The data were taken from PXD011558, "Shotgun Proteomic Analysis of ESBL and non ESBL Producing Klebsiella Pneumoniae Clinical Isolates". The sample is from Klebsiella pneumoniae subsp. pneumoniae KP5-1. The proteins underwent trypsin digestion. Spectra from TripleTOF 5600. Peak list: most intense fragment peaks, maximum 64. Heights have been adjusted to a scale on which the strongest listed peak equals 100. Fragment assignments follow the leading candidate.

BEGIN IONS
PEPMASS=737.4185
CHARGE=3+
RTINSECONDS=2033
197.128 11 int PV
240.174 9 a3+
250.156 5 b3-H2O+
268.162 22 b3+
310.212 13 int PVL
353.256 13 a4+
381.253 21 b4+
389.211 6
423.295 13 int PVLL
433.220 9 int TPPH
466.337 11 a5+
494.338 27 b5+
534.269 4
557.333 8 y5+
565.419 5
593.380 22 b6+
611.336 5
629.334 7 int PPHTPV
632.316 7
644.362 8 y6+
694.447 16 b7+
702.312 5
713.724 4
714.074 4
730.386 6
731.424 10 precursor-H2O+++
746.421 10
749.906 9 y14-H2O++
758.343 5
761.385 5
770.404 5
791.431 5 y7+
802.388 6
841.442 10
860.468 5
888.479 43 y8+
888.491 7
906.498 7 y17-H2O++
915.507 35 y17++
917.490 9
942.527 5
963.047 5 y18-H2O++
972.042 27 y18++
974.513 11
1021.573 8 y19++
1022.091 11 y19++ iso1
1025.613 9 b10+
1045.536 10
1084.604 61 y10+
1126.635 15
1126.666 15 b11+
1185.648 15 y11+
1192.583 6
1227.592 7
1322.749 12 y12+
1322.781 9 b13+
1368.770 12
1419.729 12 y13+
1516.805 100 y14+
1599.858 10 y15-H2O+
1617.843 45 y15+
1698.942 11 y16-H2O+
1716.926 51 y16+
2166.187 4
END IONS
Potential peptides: {"APVLLVTPPHTPVPFSPALEK": "99%"}
Formula: C106H168N24O27; Share of listed intensity explained: 80%; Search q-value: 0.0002